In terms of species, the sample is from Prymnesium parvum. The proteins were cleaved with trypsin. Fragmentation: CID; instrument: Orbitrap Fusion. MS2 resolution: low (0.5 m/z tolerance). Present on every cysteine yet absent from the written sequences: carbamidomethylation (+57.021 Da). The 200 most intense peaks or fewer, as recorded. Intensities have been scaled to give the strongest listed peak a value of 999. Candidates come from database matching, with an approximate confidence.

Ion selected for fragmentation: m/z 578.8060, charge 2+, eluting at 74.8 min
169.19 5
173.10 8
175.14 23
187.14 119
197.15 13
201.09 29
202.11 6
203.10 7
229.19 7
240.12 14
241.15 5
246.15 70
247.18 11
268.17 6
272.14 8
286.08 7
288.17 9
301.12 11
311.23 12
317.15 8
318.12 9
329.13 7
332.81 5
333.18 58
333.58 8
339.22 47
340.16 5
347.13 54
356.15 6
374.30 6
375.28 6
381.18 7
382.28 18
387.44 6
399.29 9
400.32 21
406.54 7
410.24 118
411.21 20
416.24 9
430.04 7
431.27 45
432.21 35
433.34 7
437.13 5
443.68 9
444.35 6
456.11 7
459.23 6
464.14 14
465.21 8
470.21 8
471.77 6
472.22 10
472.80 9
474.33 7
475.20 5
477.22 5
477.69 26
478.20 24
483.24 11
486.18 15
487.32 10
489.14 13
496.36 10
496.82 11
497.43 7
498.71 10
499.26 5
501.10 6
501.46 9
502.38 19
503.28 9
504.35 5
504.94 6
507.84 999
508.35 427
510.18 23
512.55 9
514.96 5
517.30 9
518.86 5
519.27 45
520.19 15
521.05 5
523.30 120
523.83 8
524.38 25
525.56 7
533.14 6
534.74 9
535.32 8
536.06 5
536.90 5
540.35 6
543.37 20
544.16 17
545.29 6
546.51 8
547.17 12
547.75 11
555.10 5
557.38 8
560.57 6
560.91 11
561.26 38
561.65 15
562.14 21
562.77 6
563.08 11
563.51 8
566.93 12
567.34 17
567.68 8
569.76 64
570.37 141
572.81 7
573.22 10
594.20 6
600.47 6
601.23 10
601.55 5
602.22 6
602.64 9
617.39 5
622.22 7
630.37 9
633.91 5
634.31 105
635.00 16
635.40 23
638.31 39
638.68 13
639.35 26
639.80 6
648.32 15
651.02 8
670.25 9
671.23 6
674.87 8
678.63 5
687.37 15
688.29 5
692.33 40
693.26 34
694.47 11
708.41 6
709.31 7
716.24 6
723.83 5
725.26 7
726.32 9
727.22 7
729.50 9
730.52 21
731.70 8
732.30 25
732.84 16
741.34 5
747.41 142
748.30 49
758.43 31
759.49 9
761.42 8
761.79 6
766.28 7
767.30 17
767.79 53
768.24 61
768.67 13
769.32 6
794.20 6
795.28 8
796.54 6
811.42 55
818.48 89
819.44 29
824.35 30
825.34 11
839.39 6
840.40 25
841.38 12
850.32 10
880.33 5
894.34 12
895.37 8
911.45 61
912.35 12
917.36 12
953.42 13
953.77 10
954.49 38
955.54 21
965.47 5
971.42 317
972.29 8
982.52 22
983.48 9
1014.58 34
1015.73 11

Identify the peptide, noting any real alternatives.
AAPVAIDWSAR
Conf.: 99%

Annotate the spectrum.
507.84 y9^2, 747.41 y6, 523.30 b6, 410.24 b5, 634.31 y5, 818.48 y7, 246.15 y2, 569.76 parent-H2O^2, 911.45 b9, 333.18 y3, 748.30 y6 iso1, 339.22 b4, 519.27 y4, 638.31 b7, 954.49 a10, 1014.58 y9, 824.35 b8, 819.44 y7 iso1, 175.14 y1, 982.52 b10, 543.37 y10^2, 411.21 b5 iso1, 520.19 y4 iso1, 912.35 b9 iso1, 825.34 b8 iso1, 1015.73 y9 iso1, 983.48 b10 iso1

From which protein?
Peptidase C1A papain C-terminal domain-containing protein (AB1Y20_001175, A0AB34KCT8), residues 46 to 56.

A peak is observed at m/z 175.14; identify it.
The peak at m/z 175.14 is the ion y1, which here means the last residue (R), charge 1+.

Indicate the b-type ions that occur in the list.
b4, b5, b6, b7, b8, b9 and b10.